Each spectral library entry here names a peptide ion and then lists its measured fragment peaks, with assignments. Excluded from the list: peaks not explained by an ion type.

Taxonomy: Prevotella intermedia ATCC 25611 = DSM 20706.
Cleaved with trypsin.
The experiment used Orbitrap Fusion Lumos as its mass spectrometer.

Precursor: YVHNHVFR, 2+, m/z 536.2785
110.07:572 [Imm-H]
136.08:302 [Imm-Y]
175.12:345 [y(1)]
235.15:366 [a(2)]
237.14:81 [VH internal]
252.11:173 [HN internal]
263.14:45 [b(2)]
322.19:94 [y(2)]
336.69:61 [y(5)++]
351.18:41 [VHN internal]
382.19:53 [b(3)-H2O]
396.70:168 [y(6)-NH3++]
400.20:205 [b(3)]
405.22:1000 [y(6)++]
421.26:111 [y(3)]
454.75:194 [y(7)++]
558.32:357 [y(4)]
655.34:57 [y(5)-NH3]
672.36:625 [y(5)]
792.40:56 [y(6)-NH3]
809.42:550 [y(6)]
Confidence: 99%

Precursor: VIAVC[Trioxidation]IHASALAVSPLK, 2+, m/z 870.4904
110.07:157 [Imm-H]
129.10:95 [y(1)-H2O]
130.09:103 [y(1)-NH3]
147.11:302 [y(1)]
183.15:98 [PL-CO internal]
185.09:62 [SP internal]
185.16:353 [a(2)]
209.10:156 [HA internal]
211.14:106 [PL internal]
213.16:524 [b(2)]
251.15:280 [IH internal]
260.20:122 [y(2)]
284.20:772 [b(3)]
298.18:75 [SPL internal]
322.19:128 [IHA internal]
355.27:102 [a(4)]
357.25:947 [y(3)]
383.27:258 [b(4)]
402.14:203 [C[Trioxidation]IH internal]
444.28:988 [y(4)]
473.18:129 [C[Trioxidation]IHA internal]
534.26:80 [b(5)]
538.32:94 [y(11)-H2O++]
543.35:214 [y(5)]
547.32:1000 [y(11)++]
603.86:483 [y(12)++]
614.39:472 [y(6)]
679.36:304 [y(13)++]
679.86:368 [y(13)++ isotope]
727.47:265 [y(7)]
798.51:271 [y(8)]
885.54:673 [y(9)]
956.58:785 [y(10)]
1013.51:65 [b(10)]
1093.64:737 [y(11)]
1206.72:158 [y(12)]
1357.71:140 [y(13)]
1358.72:150 [y(13) isotope]
Confidence: 90%